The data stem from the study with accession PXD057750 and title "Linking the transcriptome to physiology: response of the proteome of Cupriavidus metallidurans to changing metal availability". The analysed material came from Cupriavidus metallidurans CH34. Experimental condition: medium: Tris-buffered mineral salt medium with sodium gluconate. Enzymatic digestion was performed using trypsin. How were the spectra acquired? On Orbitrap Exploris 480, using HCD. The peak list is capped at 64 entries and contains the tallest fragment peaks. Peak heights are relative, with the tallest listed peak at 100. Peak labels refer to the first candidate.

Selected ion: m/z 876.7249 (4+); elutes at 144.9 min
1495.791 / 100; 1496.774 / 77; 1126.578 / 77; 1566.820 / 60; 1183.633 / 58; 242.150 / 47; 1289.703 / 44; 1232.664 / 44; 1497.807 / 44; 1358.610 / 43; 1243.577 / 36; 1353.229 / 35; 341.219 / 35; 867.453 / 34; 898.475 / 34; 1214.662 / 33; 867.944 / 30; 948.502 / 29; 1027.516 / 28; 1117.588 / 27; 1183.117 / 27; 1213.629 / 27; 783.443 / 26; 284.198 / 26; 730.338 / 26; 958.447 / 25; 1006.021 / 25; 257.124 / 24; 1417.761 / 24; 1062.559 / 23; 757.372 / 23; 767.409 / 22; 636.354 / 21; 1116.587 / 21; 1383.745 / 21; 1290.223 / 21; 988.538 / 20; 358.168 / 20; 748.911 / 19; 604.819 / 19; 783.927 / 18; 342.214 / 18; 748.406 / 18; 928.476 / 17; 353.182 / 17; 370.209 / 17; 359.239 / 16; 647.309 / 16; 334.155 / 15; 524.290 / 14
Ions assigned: y(4) 524.290, y(7) +NFL 898.475, y(8) +E 1027.516, y(9) +V 1126.578, y(10) +S 1213.629, y(12) +PK[Carbamidomethyl] 1495.791, y(12)^2 748.406, y(13) +A 1566.820, y(13)^2 783.927, y(20)^2 1183.117, y(21)^2 +V 1232.664, y(24)^2 +GAI 1353.229, b(3) +VQL 341.219, y(6)-17 767.409, y(19)-18^2 1117.588, internal-GAI 242.150, internal-QGA 257.124, internal-AIV 284.198, internal-QLQ 370.209, y(12)^2 iso1 748.911
Candidates, best first:
- VQLQTTQGAIVIELDAEKAPK[Carbamidomethyl]SVENFLSYVR (uncertain)